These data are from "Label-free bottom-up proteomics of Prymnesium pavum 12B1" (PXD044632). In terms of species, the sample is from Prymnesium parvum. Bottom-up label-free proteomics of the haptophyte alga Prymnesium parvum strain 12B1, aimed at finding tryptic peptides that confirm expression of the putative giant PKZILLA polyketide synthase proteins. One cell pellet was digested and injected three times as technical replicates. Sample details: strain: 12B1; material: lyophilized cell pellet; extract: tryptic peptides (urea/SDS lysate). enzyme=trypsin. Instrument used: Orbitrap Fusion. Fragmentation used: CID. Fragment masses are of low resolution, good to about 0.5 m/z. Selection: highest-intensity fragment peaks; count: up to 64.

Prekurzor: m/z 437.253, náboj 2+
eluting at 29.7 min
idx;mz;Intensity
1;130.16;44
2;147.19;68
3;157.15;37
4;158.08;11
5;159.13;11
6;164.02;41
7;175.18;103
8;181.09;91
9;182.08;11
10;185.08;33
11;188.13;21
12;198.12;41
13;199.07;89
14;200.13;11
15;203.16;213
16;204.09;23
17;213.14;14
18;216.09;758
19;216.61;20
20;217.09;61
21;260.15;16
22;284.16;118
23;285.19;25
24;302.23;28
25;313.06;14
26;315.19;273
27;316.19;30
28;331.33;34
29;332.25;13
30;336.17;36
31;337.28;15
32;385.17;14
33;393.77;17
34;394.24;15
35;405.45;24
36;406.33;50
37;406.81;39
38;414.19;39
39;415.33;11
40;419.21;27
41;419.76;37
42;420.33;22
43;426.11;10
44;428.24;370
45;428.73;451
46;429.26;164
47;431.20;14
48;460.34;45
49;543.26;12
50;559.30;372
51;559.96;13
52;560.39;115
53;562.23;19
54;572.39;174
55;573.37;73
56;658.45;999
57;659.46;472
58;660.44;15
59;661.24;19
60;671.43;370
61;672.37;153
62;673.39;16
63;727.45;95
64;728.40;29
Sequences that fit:
1) SQVVEAIK: 99%
Modifications: none
Molecular formula: C38H68N10O13
Calculated mass: 872.4967 Da
Intensity explained: 57%
Backbone bonds with an ion: 5 of 7
Protein's organism: Prymnesium parvum
Precursor neutral mass: 872.491 Da
Fragment ions:
- 130.16: y1-NH3
- 147.19: y1
- 188.13: a2
- 198.12: b2-H2O
- 199.07: b2-NH3
- 216.09: b2
- 315.19: b3
- 331.33: y3
- 414.19: b4
- 415.33: b4 iso1
- 428.24: precursor-H2O++
- 460.34: y4
- 559.30: y5
- 658.45: y6
- 659.46: y6 iso1
- 727.45: b7
- 728.40: b7 iso1